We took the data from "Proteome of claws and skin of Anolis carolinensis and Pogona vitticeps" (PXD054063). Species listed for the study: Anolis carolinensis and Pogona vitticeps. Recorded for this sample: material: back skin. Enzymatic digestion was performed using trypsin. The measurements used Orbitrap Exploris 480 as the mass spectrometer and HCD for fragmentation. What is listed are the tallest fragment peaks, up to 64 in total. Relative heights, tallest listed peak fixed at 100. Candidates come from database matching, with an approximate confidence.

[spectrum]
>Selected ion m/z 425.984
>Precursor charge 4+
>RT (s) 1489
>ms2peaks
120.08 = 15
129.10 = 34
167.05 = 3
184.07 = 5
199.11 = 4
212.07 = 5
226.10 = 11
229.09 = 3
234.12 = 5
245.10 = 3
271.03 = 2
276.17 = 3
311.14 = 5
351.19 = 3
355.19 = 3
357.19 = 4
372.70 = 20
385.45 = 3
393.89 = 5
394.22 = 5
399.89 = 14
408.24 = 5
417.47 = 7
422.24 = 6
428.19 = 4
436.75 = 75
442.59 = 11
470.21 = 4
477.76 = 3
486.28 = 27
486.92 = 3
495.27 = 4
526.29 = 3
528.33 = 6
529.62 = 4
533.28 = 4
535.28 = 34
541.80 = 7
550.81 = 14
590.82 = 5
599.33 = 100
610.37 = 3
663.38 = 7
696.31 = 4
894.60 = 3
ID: NNFKPEVGMRPGARK
ID confidence: 0.99
Calculated monoisotopic mass: 1699.8940 Da; Explained intensity: 67%; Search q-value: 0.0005; Taxon: Pogona vitticeps; Order not shown by the fragments: M9-R10, P11-K15
Peak assignments: 120.08 F immonium, 129.10 y1-H2O, 212.07 b2-NH3, 229.09 b2, 276.17 int FK, 399.89 y11^3+, 408.24 y7^2+, 436.75 y8^2+, 442.59 y12^3+, 486.28 y9^2+, 528.33 y5, 541.80 y10-H2O^2+, 550.81 y10^2+, 590.82 y11-NH3^2+, 599.33 y11^2+, 663.38 y12^2+